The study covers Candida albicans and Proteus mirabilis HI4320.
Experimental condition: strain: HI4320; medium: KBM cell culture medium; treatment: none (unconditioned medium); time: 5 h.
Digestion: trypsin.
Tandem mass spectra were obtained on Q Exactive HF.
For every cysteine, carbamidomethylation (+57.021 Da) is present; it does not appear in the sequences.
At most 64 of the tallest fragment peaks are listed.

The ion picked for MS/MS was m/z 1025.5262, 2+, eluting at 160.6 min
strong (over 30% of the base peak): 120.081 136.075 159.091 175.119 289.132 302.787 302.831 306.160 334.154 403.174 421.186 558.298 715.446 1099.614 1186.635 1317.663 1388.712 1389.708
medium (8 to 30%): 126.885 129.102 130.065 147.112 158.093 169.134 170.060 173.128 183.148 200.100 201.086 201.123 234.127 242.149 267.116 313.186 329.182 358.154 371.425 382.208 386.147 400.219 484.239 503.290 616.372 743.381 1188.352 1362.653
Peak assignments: 120.08 -> Imm-F | 158.09 -> y1-17 | 159.09 -> Imm-W | 173.13 -> internal-SL-28 | 175.12 -> y1 | 200.10 -> internal-QA | 201.12 -> internal-SL | 242.15 -> internal-LQ | 306.16 -> a2 | 313.19 -> internal-LQA | 329.18 -> internal-SLQ | 334.15 -> b2 | 400.22 -> internal-SLQA | 403.17 -> b3-18 | 421.19 -> b3 | 484.24 -> internal-PATDV | 503.29 -> y4 | 616.37 -> y5 | 715.45 -> y6 | 1099.61 -> y10 | 1186.64 -> y11 | 1317.66 -> y12 | 1388.71 -> y13 | 1389.71 -> y13 M+1
Putative IDs:
  WFSLQAMSPATDVLQTVR, firm
Elemental formula: C92H144N24O27S; Precursor error: +1.2 ppm; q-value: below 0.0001; From protein: Aminopeptidase N (pepN, B4EVC1); Location: 749-766; Species: Proteus mirabilis; Measured neutral mass: 2049.038 Da